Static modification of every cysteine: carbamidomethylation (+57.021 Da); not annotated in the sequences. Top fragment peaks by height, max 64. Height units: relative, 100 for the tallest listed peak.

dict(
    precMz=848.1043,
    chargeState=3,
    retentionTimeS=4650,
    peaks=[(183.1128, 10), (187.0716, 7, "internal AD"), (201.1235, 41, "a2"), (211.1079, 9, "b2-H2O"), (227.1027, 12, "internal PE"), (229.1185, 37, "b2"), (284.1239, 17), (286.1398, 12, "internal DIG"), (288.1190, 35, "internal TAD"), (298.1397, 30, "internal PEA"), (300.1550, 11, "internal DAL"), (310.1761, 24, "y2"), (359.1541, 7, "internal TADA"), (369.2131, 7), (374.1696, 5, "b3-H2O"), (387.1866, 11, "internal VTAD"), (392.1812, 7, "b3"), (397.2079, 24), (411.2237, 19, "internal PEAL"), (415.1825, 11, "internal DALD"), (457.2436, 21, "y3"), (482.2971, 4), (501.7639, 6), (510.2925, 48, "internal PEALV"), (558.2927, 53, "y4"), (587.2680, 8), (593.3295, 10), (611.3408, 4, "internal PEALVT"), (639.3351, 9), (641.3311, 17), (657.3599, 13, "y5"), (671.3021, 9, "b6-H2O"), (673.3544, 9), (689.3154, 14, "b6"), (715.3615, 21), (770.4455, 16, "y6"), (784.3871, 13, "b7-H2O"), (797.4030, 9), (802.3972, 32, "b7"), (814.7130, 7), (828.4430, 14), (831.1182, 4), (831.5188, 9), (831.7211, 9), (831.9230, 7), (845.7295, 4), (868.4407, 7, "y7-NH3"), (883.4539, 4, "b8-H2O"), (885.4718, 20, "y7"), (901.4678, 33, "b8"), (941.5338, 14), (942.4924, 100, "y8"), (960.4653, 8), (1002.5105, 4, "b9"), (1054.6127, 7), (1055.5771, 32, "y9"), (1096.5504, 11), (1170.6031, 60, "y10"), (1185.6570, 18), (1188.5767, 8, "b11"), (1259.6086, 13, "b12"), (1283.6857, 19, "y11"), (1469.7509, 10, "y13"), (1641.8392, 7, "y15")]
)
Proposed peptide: EVYPEALVTADALDIGDLVTFYK
Certainty: 99%
Alternatives: none found
Chemical formula: C118H180N24O38
Matched intensity: 76%
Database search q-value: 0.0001
Protein match: Arginine--tRNA ligase (argS, Q55486)
Residues: 179-201
Species: Synechocystis sp.
Measured neutral mass: 2541.291 Da
Residues whose order the peaks leave open: E1-V2, P4-A6, Y22-K23

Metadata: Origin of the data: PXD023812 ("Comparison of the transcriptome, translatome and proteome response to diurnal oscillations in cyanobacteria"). Biological source: Synechocystis sp. PCC 6803 substr. GT-I. Sample conditions: strain: PCC 6803 substrain GT-I; material: cells; medium: BG-11; setting: turbidostat photobioreactor, artificial day-night light regime, 7% CO2. Enzymatic digestion was performed using trypsin. Acquisition: HCD on Q Exactive HF.